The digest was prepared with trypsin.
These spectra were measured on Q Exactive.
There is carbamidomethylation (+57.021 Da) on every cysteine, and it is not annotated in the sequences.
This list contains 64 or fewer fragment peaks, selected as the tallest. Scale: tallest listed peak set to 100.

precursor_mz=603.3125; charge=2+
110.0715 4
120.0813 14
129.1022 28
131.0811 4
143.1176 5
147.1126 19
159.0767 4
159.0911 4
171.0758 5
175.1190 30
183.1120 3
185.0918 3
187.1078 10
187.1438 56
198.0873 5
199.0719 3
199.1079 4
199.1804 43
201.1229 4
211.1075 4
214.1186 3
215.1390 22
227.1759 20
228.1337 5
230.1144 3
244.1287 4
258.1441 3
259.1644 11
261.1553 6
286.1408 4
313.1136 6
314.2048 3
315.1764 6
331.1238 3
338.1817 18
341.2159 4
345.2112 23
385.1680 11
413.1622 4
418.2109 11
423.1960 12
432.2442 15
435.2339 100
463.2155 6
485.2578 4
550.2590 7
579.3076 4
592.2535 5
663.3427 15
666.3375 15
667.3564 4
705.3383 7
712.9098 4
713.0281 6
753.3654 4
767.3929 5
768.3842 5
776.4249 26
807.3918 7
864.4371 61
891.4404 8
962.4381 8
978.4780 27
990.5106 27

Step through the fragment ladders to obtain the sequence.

Precursor neutral mass is 1204.610 Da (m/z 603.3125, charge state 2+).

y series from the C-terminal end, starting value H2O + H+ (19.018):
y1 175.1190: +156.1012 = R
y2 338.1817: +163.0627 = Y
y3 435.2339: +97.0522 = P
y4 550.2590: +115.0251 = D
y5 663.3427: +113.0837 = L/I
y6 776.4249: +113.0822 = L/I
y8 990.5106: +214.0857 = a gap that fits D + V (order open)
Going from the last y ion to the whole peptide (MH+): 215.11 = a gap that fits K + S, or N + T, or Q + S (order open)

These singly charged ions give only part of the sequence: [215.11 Da][214.0857 Da]LLDPYR. Leu and Ile weigh the same, so both are written L.

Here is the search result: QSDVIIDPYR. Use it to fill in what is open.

- QS: calculated 215.091, observed 215.11
- DV: calculated 214.095, observed 214.0857
Calculated mass 1204.609 Da; observed 1204.610 Da.

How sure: almost certain
Assigned peaks: 175.1190 y1+, 338.1817 y2+, 435.2339 y3+, 550.2590 y4+, 663.3427 y5+, 776.4249 y6+, 990.5106 y8+, 331.1238 b3+, 418.2109 y3-NH3+, 198.0873 b2-H2O+, 199.0719 b2-NH3+, 313.1136 b3-H2O+, 413.1622 b4-NH3+, 753.3654 b7-H2O+